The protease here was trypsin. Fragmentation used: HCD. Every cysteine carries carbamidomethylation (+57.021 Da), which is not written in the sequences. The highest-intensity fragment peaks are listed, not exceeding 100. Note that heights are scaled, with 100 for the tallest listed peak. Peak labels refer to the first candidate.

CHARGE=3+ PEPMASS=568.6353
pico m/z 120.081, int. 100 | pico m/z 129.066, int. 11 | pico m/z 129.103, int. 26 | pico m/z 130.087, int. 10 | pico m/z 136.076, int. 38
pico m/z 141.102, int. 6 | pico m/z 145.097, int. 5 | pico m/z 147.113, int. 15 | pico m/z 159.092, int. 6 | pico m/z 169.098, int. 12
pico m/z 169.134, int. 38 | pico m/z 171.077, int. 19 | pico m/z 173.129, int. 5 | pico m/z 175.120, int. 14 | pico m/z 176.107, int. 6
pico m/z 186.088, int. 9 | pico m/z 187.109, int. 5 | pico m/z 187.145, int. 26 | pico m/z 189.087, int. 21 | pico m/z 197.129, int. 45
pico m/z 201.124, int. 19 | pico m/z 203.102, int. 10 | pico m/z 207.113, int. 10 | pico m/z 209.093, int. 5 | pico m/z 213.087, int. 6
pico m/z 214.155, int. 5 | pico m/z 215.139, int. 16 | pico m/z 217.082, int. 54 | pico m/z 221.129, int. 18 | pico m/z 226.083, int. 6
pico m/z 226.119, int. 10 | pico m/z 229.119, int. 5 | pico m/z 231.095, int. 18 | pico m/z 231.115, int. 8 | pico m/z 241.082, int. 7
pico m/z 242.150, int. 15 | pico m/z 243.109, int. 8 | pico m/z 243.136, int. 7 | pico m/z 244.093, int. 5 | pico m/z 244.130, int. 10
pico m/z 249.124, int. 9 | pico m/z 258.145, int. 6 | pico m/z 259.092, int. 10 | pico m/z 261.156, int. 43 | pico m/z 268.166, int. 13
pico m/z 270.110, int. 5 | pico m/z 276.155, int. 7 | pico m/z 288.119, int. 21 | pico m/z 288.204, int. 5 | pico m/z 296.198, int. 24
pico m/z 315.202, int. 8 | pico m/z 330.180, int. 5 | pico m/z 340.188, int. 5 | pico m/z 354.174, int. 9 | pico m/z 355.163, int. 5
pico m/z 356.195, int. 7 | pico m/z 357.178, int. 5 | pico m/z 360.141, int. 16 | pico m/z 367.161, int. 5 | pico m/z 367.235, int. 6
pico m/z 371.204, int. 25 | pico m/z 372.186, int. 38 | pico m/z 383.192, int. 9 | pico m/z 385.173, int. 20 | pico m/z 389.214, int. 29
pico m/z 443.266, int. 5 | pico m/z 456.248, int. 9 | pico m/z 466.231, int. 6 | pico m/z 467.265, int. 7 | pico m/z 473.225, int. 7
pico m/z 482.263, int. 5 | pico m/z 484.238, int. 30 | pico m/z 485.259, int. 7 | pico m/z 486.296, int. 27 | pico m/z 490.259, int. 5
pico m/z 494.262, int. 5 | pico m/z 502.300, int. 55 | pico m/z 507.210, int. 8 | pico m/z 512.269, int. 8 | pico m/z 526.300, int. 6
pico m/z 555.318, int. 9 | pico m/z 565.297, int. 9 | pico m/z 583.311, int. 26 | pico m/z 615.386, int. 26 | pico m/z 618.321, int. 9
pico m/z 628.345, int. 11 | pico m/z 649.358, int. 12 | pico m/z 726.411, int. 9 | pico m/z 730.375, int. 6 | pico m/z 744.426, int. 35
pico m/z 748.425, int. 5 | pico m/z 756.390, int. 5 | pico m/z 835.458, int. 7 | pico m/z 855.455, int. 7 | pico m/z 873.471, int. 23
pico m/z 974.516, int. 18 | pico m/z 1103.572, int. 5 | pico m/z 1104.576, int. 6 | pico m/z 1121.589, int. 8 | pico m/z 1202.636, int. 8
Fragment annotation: 147.113 y1 +K; 261.156 y2 +N; 389.214 y3 +Q; 502.300 y4 +L; 615.386 y5 +I; 744.426 y6 +E; 873.471 y7 +E; 974.516 y8 +T; 1121.589 y9 +F; 217.082 b2 +TD; 288.119 b3 +A; 385.173 b4 +P; 484.238 b5 +V; 583.311 b6 +V; 730.375 b7 +F; 129.103 y1-H2O; 130.087 y1-NH3; 244.130 y2-NH3; 371.204 y3-H2O; 372.186 y3-NH3; 243.136 y4-NH3++; 726.411 y6-H2O; 855.455 y7-H2O; 1103.572 y9-H2O; 1202.636 y10-H2O; 270.110 b3-H2O; 367.161 b4-H2O; 466.231 b5-H2O; 565.297 b6-H2O; 189.087 a2; 357.178 a4; 456.248 a5; 555.318 a6; 141.102 int. AP-CO; 169.098 int. AP; 169.134 int. PV-CO; 197.129 int. PV; 214.155 int. LQ-CO; 221.129 int. FT-CO; 231.115 int. FT-H2O; 241.082 int. EE-H2O; 242.150 int. LQ; 243.109 int. QN; 249.124 int. FT; 259.092 int. EE; 268.166 int. APV; 296.198 int. PVV; 356.195 int. LQN; 360.141 int. TEE; 367.235 int. APVV; 383.192 int. DAPV; 443.266 int. PVVF; 473.225 int. TEEI; 485.259 int. EEIL; 507.210 int. FTEE; 120.081 Imm-F; 1104.576 y9-H2O M+1
Potential peptides:
#1 TDAPVVFTEEILQNK (firm, 99%)
Modifications: none
Intensity explained: 71%
Bond coverage: 13 of 14
Stretches of unproven order: T1-D2